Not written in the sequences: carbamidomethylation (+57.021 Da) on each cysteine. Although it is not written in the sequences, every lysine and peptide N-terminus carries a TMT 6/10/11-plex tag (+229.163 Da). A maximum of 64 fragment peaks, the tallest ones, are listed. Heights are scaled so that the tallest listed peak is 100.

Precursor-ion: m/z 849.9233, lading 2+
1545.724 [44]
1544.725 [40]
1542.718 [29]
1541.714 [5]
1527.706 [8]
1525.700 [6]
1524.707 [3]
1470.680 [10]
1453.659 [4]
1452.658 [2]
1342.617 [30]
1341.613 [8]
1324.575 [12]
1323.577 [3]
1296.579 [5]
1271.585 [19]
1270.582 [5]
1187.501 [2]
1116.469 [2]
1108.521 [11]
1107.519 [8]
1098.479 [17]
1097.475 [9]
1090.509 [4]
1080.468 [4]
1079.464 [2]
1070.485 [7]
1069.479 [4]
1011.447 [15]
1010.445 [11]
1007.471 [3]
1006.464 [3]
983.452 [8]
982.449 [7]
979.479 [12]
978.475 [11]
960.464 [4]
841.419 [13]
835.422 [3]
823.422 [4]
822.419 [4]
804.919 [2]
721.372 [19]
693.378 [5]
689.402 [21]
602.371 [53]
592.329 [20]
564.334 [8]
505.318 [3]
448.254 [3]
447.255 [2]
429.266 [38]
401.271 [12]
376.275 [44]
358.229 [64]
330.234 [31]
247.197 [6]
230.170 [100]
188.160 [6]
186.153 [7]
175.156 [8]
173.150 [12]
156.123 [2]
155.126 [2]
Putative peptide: QAYEECSPEK
Match confidence: confident, 99%
Runners-up: none
Mods: only the fixed ones
Share of listed intensity explained: 59%
Cleavages seen: 8 of 9
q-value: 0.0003
Source protein: N-myc (and STAT) interactor (Nmi, A0ABK0L347)
Position in protein: 7-16
Protein's organism: Rattus norvegicus
Measured neutral mass: 1697.832 Da
Residues whose order the peaks leave open: E5-C6
Interpreted peaks:
230.170: cleaved tag
358.229: b1
602.371: y3
376.275: y1
429.266: b2
330.234: a1
689.402: y4
592.329: b3
721.372: b4
979.479: y6 13C
401.271: a2
978.475: y6
1010.445: b6
1097.475: b7
1341.613: y9
564.334: a3
1107.519: y7
983.452: a6 13C
982.449: a6
693.378: a4
1270.582: y8
1069.479: a7
960.464: y6-18
505.318: y2
1323.577: b9
1079.464: b7-18

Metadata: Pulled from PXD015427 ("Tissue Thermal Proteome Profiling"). This one is from Rattus norvegicus. The digestion used trypsin. Instrument: Q Exactive; fragmentation: HCD.